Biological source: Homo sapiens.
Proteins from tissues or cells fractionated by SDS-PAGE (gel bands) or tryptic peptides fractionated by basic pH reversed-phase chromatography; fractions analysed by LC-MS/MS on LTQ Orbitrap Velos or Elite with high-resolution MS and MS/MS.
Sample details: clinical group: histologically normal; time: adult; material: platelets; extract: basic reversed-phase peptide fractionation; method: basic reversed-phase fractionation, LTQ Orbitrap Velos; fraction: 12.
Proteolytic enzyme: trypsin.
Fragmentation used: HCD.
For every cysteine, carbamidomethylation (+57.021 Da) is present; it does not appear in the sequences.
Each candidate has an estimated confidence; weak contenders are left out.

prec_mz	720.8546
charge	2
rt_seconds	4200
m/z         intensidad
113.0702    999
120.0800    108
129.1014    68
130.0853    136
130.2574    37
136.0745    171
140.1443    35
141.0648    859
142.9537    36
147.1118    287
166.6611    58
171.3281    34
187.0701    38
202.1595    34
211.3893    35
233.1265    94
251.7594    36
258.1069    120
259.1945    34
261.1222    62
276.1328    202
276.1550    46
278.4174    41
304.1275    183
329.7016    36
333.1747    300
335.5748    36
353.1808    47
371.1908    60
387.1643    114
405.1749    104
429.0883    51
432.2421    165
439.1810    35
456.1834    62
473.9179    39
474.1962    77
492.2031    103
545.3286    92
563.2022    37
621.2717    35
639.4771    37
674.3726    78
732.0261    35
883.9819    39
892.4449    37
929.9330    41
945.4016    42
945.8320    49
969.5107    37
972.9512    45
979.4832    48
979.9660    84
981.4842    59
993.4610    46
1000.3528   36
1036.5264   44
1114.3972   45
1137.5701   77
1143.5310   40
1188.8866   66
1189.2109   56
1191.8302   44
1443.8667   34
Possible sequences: {"[Carbamyl]-PYTSFQELVGEK": "99%"}
Mods: carbamylation on the N-terminus | Molecular formula: C65H97N15O22 | Error: +1.0 ppm | Share of listed intensity explained: 71% | Bonds covered: 10 of 11 | Protein match: Prostaglandin G/H synthase 1 (PTGS1, P23219) | Location: 473-484 | Organism: Homo sapiens | Measured neutral mass: 1439.695 Da | Order not shown by the fragments: F5-Q6
Explained peaks: a1 = 113.0702, imm. F = 120.0800, y1-18 = 129.1014, y1-17 = 130.0853, imm. Y = 136.0745, b1 = 141.0648, y1 = 147.1118, GE internal = 187.0701, QE internal = 258.1069, a2 = 276.1328, y2 = 276.1550, b2 = 304.1275, y3 = 333.1747, QEL-18 internal = 353.1808, QEL internal = 371.1908, b3-18 = 387.1643, b3 = 405.1749, y4 = 432.2421, b4-18 = 474.1962, b4 = 492.2031, y5 = 545.3286, y6 = 674.3726, y9 = 1036.5264, y10 = 1137.5701